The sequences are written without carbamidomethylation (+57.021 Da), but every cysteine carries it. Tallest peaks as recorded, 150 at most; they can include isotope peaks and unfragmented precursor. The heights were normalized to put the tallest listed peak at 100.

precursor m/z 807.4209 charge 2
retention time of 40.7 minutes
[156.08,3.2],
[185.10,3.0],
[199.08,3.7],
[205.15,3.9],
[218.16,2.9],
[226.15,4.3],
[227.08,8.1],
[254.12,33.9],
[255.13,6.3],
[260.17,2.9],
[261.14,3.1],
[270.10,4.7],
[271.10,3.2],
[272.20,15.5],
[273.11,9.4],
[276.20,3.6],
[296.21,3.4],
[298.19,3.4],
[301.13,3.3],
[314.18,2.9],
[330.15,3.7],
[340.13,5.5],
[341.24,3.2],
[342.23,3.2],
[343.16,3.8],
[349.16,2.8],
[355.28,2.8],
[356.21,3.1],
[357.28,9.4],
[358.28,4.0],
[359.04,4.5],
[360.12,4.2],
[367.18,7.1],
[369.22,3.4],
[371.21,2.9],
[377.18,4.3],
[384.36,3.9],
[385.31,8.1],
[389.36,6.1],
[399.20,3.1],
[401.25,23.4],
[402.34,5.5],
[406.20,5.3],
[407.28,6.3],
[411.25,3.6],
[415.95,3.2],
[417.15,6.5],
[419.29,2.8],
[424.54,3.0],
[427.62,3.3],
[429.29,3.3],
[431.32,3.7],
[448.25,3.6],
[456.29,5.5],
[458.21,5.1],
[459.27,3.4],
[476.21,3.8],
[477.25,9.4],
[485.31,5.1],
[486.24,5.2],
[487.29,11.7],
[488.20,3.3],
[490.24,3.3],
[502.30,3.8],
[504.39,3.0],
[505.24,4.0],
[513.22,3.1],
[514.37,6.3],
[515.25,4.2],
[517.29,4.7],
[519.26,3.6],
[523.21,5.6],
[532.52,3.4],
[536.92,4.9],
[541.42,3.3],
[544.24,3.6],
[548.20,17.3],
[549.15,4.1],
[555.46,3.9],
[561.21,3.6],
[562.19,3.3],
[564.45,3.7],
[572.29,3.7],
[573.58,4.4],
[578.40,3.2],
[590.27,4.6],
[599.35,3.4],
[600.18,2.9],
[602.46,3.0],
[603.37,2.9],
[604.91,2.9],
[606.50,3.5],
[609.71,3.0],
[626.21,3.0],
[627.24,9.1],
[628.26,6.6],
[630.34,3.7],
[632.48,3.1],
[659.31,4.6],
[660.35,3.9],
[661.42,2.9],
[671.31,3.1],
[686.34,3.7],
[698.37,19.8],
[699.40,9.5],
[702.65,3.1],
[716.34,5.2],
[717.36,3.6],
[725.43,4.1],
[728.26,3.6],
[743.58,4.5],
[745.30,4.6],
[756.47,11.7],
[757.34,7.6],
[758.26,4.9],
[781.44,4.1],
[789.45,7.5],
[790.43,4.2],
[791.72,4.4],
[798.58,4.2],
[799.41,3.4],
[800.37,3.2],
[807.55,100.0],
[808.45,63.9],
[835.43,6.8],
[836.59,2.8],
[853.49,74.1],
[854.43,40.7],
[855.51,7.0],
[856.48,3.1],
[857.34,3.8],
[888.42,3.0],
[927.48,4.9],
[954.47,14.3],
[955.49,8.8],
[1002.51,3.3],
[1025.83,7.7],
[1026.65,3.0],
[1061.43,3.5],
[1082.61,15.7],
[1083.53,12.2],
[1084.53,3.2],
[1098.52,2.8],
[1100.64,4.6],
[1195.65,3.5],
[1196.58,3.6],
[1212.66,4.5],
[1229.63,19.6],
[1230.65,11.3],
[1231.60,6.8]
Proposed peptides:
#1 ASLIFGATPPGDFLAH - 99%
Modified residues: none | Molecular formula: C76H112N18O21 | Monoisotopic mass: 1612.8249 Da | Measured neutral mass: 1612.827 Da | Specificity: one end was not made by the enzyme
What each peak is: 853.49 y8+ | 854.43 y8+ M+1 | 254.12 b3-H2O+ | 1229.63 y12+ | 1082.61 y11+ | 272.20 b3+ | 954.47 y9+ | 1083.53 y11+ M+1 | 487.29 y4+ | 756.47 y7+ | 1230.65 y12+ M+1 | 357.28 a4+ | 227.08 y2+ | 385.31 b4+ | 367.18 b4-H2O+ | 835.43 y8-H2O+ | 514.37 b5-H2O+ | 659.31 y6+ | 488.20 y4+ M+1 | 156.08 y1+ | 836.59 y8-H2O+ M+1

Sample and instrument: The sample: organism: enrichment culture (Acetobacterium wieringae and Comamonas sp.); material: cells; medium: H2/bicarbonate minimal medium; treatment: isoprene; time: 10 days. Proteins were subjected to digestion with trypsin. The instrument in this experiment was Orbitrap Fusion Lumos; ions were fragmented by HCD. Low-resolution MS/MS; allow 0.5 m/z on fragment masses.